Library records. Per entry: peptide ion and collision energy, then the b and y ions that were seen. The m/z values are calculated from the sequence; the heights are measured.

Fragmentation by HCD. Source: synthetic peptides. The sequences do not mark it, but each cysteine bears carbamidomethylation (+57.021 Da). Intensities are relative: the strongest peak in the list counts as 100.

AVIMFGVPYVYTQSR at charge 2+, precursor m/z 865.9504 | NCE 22
  171.113; 2 = b2
  262.151; 1 = y2
  284.197; 10 = b3
  415.237; 7 = b4
  491.257; 3 = y4
  507.256; 1 = y8++
  562.306; 8 = b5
  619.327; 13 = b6
  654.321; 5 = y5
  658.835; 2 = y11++
  718.396; 38 = b7
  724.356; 3 = y12++
  753.389; 2 = y6
  780.898; 4 = y13++
  815.448; 1 = b8
  916.452; 2 = y7
  978.512; 1 = b9
  1013.505; 100 = y8
  1077.580; 2 = b10
  1112.573; 6 = y9
  1169.595; 23 = y10
  1240.643; 1 = b11
  1316.663; 12 = y11
  1447.704; 3 = y12

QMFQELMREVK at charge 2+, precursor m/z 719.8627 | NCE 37
  147.113; 53 = y1
  246.181; 27 = y2
  260.106; 33 = b2
  407.175; 37 = b3
  516.779; 6 = y8++
  531.325; 23 = y4
  590.313; 11 = y9++
  646.810; 12 = b10++
  655.833; 4 = y10++
  662.365; 39 = y5
  775.449; 61 = y6
  904.492; 73 = y7
  1032.551; 52 = y8
  1179.619; 100 = y9
  1193.544; 9 = b9
  1310.660; 16 = y10

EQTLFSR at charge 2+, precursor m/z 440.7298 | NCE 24
  175.119; 10 = y1
  258.108; 10 = b2
  261.655; 3 = y4++
  262.151; 40 = y2
  312.179; 7 = y5++
  376.208; 3 = y6++
  409.219; 100 = y3
  522.303; 29 = y4
  623.351; 67 = y5

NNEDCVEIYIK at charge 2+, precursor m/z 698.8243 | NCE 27
  147.113; 57 = y1
  229.093; 57 = b2
  260.197; 68 = y2
  358.136; 23 = b3
  423.260; 100 = y3
  473.163; 15 = b4
  536.344; 30 = y4
  641.803; 12 = y10++
  665.387; 58 = y5
  764.455; 29 = y6
  924.486; 28 = y7
  1039.513; 80 = y8
  1168.555; 50 = y9

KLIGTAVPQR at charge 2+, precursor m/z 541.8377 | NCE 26
  175.119; 5 = y1
  242.186; 22 = b2
  303.178; 1 = y2
  355.270; 23 = b3
  400.230; 27 = y3
  412.292; 5 = b4
  421.248; 1 = y8++
  477.790; 3 = y9++
  499.299; 12 = y4
  513.340; 5 = b5
  570.336; 16 = y5
  584.377; 5 = b6
  671.383; 16 = y6
  683.445; 14 = b7
  728.405; 72 = y7
  841.489; 100 = y8
  908.556; 4 = b9
  954.573; 42 = y9

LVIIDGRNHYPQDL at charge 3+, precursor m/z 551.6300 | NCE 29
  132.102; 11 = y1
  213.160; 36 = b2
  247.129; 10 = y2
  326.244; 4 = b3
  375.187; 3 = y3
  441.264; 1 = b8++
  472.240; 55 = y4
  509.793; 2 = b9++
  550.268; 10 = y9++
  591.325; 2 = b10++
  607.781; 10 = y10++
  635.304; 8 = y5
  664.323; 26 = y11++
  703.881; 3 = b12++
  720.865; 100 = y12++
  761.394; 8 = b13++
  770.399; 18 = y13++
  1018.579; 1 = b9
  1099.528; 1 = y9
  1181.643; 2 = b10
  1214.555; 4 = y10
  1327.639; 1 = y11